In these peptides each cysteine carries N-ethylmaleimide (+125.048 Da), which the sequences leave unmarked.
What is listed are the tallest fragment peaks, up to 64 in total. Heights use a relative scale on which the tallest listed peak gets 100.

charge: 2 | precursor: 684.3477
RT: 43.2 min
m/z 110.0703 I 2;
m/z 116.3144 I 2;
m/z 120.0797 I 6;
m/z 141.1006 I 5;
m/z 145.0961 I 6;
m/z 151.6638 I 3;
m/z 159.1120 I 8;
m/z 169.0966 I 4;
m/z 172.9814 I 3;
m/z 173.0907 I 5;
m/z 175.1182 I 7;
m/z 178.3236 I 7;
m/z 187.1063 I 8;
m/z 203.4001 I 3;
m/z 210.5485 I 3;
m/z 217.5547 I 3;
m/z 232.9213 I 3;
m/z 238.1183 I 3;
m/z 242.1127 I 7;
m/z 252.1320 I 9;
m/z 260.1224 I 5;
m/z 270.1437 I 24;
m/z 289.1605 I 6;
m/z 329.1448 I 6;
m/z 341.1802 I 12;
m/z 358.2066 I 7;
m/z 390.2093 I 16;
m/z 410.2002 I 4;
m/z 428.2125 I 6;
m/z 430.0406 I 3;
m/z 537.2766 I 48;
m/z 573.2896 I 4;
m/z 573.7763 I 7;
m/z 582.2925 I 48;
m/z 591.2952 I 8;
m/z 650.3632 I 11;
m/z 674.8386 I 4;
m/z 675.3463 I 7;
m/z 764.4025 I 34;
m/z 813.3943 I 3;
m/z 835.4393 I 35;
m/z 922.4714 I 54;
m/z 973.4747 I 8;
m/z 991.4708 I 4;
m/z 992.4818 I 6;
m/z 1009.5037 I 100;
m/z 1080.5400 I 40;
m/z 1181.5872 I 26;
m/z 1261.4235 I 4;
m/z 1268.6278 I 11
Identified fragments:
| m/z | ion |
|---|---|
| 120.0797 | immonium F |
| 145.0961 | internal TA-CO |
| 159.1120 | a2 |
| 169.0966 | b2-H2O |
| 173.0907 | internal TA |
| 175.1182 | y1 |
| 187.1063 | b2 |
| 242.1127 | internal STA-H2O |
| 260.1224 | internal STA |
| 270.1437 | b3-H2O |
| 289.1605 | y2 |
| 341.1802 | b4-H2O |
| 390.2093 | y3 |
| 428.2125 | b5-H2O |
| 537.2766 | y4 |
| 582.2925 | y11-H2O²⁺ |
| 591.2952 | y11²⁺ |
| 650.3632 | y5 |
| 675.3463 | precursor-H2O²⁺ |
| 764.4025 | y6 |
| 835.4393 | y7 |
| 922.4714 | y8 |
| 992.4818 | y9-NH3 |
| 1009.5037 | y9 |
| 1080.5400 | y10 |
| 1181.5872 | y11 |
| 1268.6278 | y12 |
Rank 1: VSTASSANIFTNR [0.99]
Molecular formula: C57H94N18O21
Monoisotopic mass: 1366.6841 Da
Precursor error: -2.4 ppm
Matched intensity: 85%
Backbone bonds with an ion: 12 of 12

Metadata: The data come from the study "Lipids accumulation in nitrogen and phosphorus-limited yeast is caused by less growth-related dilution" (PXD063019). Organisms in this study: Yarrowia lipolytica and Rhodotorula toruloides. Conditions of this sample: strain: IFO0880; material: cells; method: label-free data-dependent acquisition, Orbitrap Fusion Lumos. Peptides were generated by digestion with trypsin. Method used for fragmentation: HCD.